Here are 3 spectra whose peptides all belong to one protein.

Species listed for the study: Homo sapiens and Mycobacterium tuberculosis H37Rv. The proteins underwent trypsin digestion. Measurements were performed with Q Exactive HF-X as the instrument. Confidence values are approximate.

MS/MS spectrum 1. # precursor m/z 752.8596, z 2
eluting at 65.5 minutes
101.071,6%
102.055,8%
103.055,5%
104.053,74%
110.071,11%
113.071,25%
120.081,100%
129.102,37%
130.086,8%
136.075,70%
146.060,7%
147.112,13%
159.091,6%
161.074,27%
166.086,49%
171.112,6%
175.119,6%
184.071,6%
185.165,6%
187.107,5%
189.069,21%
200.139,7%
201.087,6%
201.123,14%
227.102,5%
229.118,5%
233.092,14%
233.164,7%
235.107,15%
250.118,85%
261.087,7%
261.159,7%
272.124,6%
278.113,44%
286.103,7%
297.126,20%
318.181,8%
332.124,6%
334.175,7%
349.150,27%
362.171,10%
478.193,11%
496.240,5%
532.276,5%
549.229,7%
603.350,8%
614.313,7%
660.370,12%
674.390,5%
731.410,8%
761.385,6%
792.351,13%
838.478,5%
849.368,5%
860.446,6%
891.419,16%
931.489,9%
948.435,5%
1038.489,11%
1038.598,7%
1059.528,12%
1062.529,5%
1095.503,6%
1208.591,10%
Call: NYAEAKDVFLGMF
Confidence in the match: 99%
Annotated peaks: 102.055 is imm E | 104.053 is imm M | 120.081 is imm F | 136.075 is imm Y | 161.074 is internal-GM-CO | 166.086 is y1 | 171.112 is internal-LG | 189.069 is internal-GM | 200.139 is internal-AK | 201.087 is internal-AE | 233.164 is internal-FL-CO | 235.107 is internal-YA | 250.118 is a2 | 261.087 is b2-NH3 | 261.159 is internal-FL | 272.124 is internal-AEA | 278.113 is b2 | 297.126 is y2 | 318.181 is internal-FLG | 332.124 is b3-NH3 | 349.150 is b3 | 362.171 is internal-DVF | 478.193 is b4 | 549.229 is b5 | 792.351 is b7 | 891.419 is b8 | 1038.489 is b9 | 1208.591 is b11

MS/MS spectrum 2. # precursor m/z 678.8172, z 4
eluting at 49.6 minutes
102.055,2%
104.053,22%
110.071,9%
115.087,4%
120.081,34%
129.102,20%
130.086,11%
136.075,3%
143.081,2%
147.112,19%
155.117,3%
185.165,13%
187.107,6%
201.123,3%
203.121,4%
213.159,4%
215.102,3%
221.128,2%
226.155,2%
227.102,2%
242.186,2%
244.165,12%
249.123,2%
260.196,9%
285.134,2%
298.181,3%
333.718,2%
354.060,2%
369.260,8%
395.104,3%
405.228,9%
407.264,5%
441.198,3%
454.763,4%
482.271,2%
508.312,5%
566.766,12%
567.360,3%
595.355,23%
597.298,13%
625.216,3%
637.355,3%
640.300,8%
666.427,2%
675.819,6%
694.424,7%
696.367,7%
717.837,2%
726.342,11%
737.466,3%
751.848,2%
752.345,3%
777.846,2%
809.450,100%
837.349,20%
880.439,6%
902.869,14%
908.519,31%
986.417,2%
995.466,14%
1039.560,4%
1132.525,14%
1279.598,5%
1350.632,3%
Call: LVRPEVDVMC[Cysteinyl]TAFHDNEETFLK
Confidence in the match: 90%
Annotated peaks: 102.055 is imm E | 104.053 is imm M | 110.071 is imm H | 120.081 is imm F | 129.102 is y1-H2O | 130.086 is y1-NH3 | 147.112 is y1 | 185.165 is a2 | 187.107 is internal-VD-CO | 213.159 is b2 | 215.102 is internal-VD | 221.128 is internal-TF-CO | 227.102 is internal-PE | 242.186 is y2-H2O | 249.123 is internal-TF | 260.196 is y2 | 285.134 is internal-FH | 298.181 is b5++ | 354.060 is internal-MC[Cysteinyl] | 369.260 is b3 | 395.104 is internal-C[Cysteinyl]TA | 405.228 is b7++ | 407.264 is y3 | 441.198 is internal-PEVD | 454.763 is b8++ | 482.271 is internal-VRPE | 508.312 is y4 | 566.766 is y9++ | 567.360 is a5 | 595.355 is b5 | 637.355 is y5 | 640.300 is y10++ | 666.427 is a6 | 675.819 is y11++ | 694.424 is b6 | 726.342 is y12++ | 809.450 is b7 | 837.349 is y13++ | 880.439 is y7 | 902.869 is y14++ | 908.519 is b8 | 995.466 is y8 | 1039.560 is b9 | 1132.525 is y9 | 1279.598 is y10 | 1350.632 is y11

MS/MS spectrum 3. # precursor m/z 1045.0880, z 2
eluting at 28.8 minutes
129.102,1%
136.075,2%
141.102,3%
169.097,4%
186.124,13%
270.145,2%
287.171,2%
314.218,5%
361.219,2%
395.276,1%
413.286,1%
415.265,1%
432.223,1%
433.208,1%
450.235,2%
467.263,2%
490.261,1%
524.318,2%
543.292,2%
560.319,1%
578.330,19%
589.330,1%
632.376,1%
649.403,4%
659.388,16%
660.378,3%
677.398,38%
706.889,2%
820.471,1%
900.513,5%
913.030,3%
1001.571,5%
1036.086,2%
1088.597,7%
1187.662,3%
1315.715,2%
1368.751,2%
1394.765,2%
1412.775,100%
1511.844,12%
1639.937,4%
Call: YTK[Carbamidomethyl]KVPQVSTPTLVEVSR
Confidence in the match: 85%
Alternative assignments: other 15%
Annotated peaks: 136.075 is imm Y | 287.171 is internal-TK[Carbamidomethyl] | 314.218 is internal-K[Carbamidomethyl]K | 361.219 is y3 | 413.286 is internal-K[Carbamidomethyl]KV | 415.265 is internal-TK[Carbamidomethyl]K | 432.223 is b3-H2O | 433.208 is b3-NH3 | 450.235 is b3 | 490.261 is y4 | 560.319 is b4-H2O | 578.330 is b4 | 589.330 is y5 | 649.403 is a5 | 659.388 is b5-H2O | 677.398 is b5 | 706.889 is y13++ | 820.471 is y15++ | 900.513 is y8 | 913.030 is y16++ | 1001.571 is b8 | 1036.086 is p-H2O++ | 1187.662 is y11 | 1315.715 is y12 | 1394.765 is y13-H2O | 1412.775 is y13 | 1511.844 is y14 | 1639.937 is y15

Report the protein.
Albumin (ALB, P02768, Homo sapiens).

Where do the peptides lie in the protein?
LVRPEVDVMCTAFHDNEETFLK (139-160), NYAEAKDVFLGMF (342-354), YTKKVPQVSTPTLVEVSR (435-452).

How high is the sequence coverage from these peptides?
The peptides cover 53 of the 609 residues, i.e. 9%.